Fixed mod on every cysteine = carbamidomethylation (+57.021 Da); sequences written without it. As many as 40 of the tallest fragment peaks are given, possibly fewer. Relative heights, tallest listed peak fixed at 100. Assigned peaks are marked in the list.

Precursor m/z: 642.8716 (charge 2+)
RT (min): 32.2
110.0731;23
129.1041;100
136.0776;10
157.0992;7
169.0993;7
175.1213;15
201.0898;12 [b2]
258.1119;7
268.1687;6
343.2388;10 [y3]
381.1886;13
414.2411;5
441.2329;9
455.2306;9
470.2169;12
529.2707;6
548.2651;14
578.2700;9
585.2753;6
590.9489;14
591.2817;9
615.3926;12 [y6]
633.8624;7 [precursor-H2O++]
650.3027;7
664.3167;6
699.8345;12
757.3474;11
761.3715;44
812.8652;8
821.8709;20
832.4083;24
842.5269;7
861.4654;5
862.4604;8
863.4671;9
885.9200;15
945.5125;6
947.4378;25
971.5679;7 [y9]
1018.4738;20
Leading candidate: EALENISGKPVK [0.90]
Modifications: none; Calculated mass: 1283.7085 Da; Intensity explained: 9%; Bond coverage: 4 of 11; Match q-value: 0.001; Species: Carnobacterium maltaromaticum; Observed mass: 1283.729 Da; Order taken from the database: E1-A2, E4-I6, S7-K9, P10-K12

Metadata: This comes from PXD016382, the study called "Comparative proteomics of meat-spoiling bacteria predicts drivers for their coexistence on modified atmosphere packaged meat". The sample: material: bacterial cells; medium: meat simulation medium; time: exponential growth phase. Digest: trypsin. Instrument used: Q Exactive HF-X. Fragmentation used: HCD.